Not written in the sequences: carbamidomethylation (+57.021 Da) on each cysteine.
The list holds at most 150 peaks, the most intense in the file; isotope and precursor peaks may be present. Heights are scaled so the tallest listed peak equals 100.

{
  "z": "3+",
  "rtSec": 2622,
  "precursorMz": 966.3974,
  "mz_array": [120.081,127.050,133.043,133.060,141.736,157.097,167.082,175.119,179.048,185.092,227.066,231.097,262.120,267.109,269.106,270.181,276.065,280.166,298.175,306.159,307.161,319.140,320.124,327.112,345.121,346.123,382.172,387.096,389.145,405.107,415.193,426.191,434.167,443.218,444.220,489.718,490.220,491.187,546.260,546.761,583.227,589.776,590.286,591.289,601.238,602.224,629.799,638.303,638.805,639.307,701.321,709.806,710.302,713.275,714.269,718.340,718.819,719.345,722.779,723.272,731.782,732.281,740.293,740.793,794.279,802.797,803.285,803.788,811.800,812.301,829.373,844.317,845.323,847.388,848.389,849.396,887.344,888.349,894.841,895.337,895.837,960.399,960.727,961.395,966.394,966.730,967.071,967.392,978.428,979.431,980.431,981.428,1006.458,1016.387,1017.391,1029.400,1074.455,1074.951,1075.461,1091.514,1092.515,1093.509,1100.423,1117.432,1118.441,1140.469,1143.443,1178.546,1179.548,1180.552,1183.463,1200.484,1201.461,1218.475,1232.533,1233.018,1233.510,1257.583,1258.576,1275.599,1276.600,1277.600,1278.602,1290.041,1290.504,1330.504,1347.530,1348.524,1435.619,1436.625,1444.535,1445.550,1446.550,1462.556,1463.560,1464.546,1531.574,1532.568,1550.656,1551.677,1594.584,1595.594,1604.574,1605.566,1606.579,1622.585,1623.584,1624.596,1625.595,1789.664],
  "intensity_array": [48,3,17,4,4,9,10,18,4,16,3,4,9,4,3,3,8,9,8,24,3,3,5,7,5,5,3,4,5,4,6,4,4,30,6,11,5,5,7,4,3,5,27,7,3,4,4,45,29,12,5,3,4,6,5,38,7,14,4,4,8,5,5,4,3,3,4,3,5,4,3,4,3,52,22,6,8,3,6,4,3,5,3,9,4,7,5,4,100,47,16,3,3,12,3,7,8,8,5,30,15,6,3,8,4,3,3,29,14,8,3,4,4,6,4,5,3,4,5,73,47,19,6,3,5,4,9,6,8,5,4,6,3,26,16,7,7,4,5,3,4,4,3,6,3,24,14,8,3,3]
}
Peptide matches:
1. GDFNGQMHETTEDCPSIMEQFHMR	0.99
Formula: C119H177N35O42S4
Explained intensity: 89%
Cleavages seen: 20 of 23
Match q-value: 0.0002
Organism: Bos taurus
Measured neutral mass: 2896.170 Da
Stretches of unproven order: G1-F3, Q6-M7
Interpreted peaks: 120.081 = F immonium, 133.043 = C(cam) immonium, 157.097 = internal PS-CO, 167.082 = internal PS-H2O, 175.119 = y1, 185.092 = internal PS, 231.097 = internal ET, 262.120 = internal FN, 267.109 = internal HE, 269.106 = internal MH, 276.065 = internal DC, 280.166 = internal PSI-H2O, 298.175 = internal PSI, 306.159 = y2, 307.161 = y2 13C, 319.140 = internal FNG, 320.124 = b3, 327.112 = internal CPS-H2O, 345.121 = internal CPS, 346.123 = internal TED, 387.096 = internal EDC-H2O, 405.107 = internal EDC, 415.193 = y6-H2O^2, 426.191 = y3-NH3, 434.167 = b4, 443.218 = y3, 444.220 = y3 13C, 489.718 = y7^2, 490.220 = y7^2 13C, 491.187 = b5, 546.260 = y8^2, 546.761 = y8^2 13C, 589.776 = y9^2, 590.286 = y4, 591.289 = y4 13C, 601.238 = b6-H2O, 602.224 = b6-NH3, 638.303 = y10^2, 638.805 = y10^2 13C, 639.307 = y10^2 13C2, 701.321 = y5-NH3, 709.806 = y11-NH3^2, 710.302 = y11-NH3^2 13C, 718.340 = y5, 719.345 = y5 13C, 722.779 = b13-H2O^2, 731.782 = b13^2, 732.281 = b13^2 13C, 802.797 = b14-H2O^2, 803.285 = b14-NH3^2, 803.788 = b14-NH3^2 13C, 811.800 = b14^2, 812.301 = b14^2 13C, 829.373 = y6-H2O, 847.388 = y6, 848.389 = y6 13C, 849.396 = y6 13C2, 887.344 = b8, 888.349 = b8 13C, 894.841 = b16-H2O^2, 895.337 = b16-H2O^2 13C, 895.837 = b16-H2O^2 13C2, 961.395 = y7-NH3, 966.394 = precursor^3, 966.730 = precursor^3 13C, 967.071 = precursor^3 13C2, 978.428 = y7, 979.431 = y7 13C, 980.431 = y7 13C2, 981.428 = y7 13C3, 1016.387 = b9, 1017.391 = b9 13C, 1074.455 = y17^2, 1074.951 = y17^2 13C, 1075.461 = y17^2 13C2, 1091.514 = y8, 1092.515 = y8 13C, 1093.509 = y8 13C2, 1117.432 = b10, 1118.441 = b10 13C, 1178.546 = y9, 1179.548 = y9 13C, 1180.552 = y9 13C2, 1200.484 = b11-H2O, 1201.461 = b11-NH3, 1218.475 = b11, 1257.583 = y10-H2O, 1258.576 = y10-NH3, 1275.599 = y10, 1276.600 = y10 13C, 1277.600 = y10 13C2, 1278.602 = y10 13C3, 1330.504 = b12-NH3, 1347.530 = b12, 1348.524 = b12 13C, 1435.619 = y11, 1436.625 = y11 13C, 1444.535 = b13-H2O, 1445.550 = b13-H2O 13C, 1446.550 = b13-H2O 13C2, 1462.556 = b13, 1463.560 = b13 13C, 1550.656 = y12, 1594.584 = a14, 1595.594 = a14 13C, 1604.574 = b14-H2O, 1605.566 = b14-NH3, 1606.579 = b14-NH3 13C, 1622.585 = b14, 1623.584 = b14 13C, 1624.596 = b14 13C2, 1625.595 = b14 13C3

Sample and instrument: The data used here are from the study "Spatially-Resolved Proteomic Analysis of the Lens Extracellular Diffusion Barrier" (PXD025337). The sample material stems from Bos taurus. Sample details: material: lens cortex (laser capture microdissected). Proteins were proteolysed with trypsin. Spectra from Q Exactive Plus, fragmentation method HCD.